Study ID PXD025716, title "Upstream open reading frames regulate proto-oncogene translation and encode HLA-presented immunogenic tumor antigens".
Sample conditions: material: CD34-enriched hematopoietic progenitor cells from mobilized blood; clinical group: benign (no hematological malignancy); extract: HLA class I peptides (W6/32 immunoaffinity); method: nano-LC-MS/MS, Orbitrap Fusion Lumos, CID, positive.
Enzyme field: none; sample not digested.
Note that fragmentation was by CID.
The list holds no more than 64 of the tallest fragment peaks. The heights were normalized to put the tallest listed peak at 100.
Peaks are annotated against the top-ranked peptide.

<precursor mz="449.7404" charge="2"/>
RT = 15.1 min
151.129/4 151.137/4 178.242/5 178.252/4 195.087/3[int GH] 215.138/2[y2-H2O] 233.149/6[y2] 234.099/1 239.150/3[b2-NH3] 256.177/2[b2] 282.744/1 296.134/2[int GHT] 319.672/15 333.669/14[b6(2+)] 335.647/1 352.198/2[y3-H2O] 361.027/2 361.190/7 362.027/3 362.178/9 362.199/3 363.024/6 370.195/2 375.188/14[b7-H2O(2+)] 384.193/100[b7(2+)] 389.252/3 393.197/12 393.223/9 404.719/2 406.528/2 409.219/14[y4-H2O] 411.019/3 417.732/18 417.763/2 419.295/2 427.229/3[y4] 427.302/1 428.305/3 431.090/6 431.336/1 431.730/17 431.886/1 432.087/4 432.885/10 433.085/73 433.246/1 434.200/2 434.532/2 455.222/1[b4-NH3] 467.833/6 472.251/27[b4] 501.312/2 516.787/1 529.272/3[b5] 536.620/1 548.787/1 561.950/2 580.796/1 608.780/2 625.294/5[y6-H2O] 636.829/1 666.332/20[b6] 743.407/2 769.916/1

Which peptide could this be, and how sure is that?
{"VRTDGHTL": "95%"}

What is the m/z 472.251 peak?
m/z 472.251 is due to b4, that is, the first 4 residues (VRTD), charge 1+.

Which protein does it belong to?
CCR4-NOT transcription complex subunit 2 (CNOT2, Q9NZN8), residues 2 to 9.